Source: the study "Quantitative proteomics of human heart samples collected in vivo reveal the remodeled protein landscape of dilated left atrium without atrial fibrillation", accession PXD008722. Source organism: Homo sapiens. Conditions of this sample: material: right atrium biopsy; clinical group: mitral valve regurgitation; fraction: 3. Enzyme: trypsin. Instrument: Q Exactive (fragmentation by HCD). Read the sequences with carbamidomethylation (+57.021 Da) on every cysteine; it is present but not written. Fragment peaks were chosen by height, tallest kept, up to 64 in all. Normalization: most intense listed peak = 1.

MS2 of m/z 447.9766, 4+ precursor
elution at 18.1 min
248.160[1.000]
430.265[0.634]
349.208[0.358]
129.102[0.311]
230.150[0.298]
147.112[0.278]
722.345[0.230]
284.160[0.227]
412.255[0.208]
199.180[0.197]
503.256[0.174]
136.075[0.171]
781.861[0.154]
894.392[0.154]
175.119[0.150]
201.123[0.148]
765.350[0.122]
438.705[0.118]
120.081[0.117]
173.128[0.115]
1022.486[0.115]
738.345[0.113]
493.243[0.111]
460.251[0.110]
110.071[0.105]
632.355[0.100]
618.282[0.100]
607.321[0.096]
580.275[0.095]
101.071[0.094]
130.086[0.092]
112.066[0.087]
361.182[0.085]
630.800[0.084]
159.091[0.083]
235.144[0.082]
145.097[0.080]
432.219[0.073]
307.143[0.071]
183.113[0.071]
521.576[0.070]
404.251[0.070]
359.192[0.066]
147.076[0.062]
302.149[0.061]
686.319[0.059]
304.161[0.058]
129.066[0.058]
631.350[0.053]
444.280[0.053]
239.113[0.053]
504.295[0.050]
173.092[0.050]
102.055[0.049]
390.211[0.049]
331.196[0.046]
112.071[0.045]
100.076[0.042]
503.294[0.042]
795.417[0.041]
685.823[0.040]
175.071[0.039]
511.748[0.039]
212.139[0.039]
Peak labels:
175.12  y(1)
304.16  y(2)
432.22  y(3)
503.26  y(4)
618.28  y(5)
765.35  y(6)
894.39  y(7)
1022.49  y(8)
511.75  y(8)^2+
580.28  y(9)^2+
630.80  y(10)^2+
738.35  y(12)^2+
781.86  y(13)^2+
521.58  y(13)^3+
685.82  y(11)-H2O^2+
686.32  y(11)-NH3^2+
199.18  a(2)
101.07  Imm-Q
102.06  Imm-E
110.07  Imm-H
120.08  Imm-F
Match: LLSSQTHKEFDAQER (0.99)
Modifications: none
Formula: C76H121N23O27
Theoretical neutral mass: 1787.8802 Da
Mass error: -1.6 ppm
Explained intensity: 26%
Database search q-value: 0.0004
Protein's organism: Homo sapiens
Observed mass: 1787.877 Da
Order not shown by the fragments: S4-Q5